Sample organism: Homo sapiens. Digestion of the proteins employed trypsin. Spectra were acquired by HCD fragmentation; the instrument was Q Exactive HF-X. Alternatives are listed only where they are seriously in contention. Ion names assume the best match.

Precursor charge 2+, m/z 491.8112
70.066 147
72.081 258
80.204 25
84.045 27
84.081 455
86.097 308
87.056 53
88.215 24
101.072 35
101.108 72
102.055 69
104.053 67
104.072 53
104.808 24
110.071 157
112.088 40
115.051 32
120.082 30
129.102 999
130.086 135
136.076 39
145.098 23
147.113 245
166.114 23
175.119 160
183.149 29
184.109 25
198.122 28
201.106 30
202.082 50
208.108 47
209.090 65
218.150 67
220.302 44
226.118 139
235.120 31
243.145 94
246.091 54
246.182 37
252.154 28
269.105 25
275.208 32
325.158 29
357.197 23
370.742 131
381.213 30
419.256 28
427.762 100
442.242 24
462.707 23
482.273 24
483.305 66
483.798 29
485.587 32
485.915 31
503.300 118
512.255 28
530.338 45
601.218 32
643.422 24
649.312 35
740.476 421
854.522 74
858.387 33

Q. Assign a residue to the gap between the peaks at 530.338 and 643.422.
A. The separation is 113.084, consistent with leucine or isoleucine (L/I) at residue mass 113.084.

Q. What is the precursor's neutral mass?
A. The calculation (m/z − 1.00728) × 2 returns 981.608 Da.

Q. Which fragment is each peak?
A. y1 at 175.119; y4 at 530.338; y5 at 643.422; y6 at 740.476; y6++ at 370.742; y7 at 854.522; y7++ at 427.762; b2 at 243.145; b2-NH3 at 226.118; a1 at 101.108; imm. P at 70.066; imm. K-NH3 at 84.081; imm. L/I at 86.097; imm. N at 87.056; imm. R-NH3 at 112.088

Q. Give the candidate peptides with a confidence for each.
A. KNPLKNLR
Assignment confidence: 99%

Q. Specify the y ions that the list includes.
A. y1, y4, y5, y6 and y7.

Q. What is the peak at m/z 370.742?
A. Assignment for m/z 370.742: y6++, i.e. the last 6 residues (PLKNLR), charge 2+.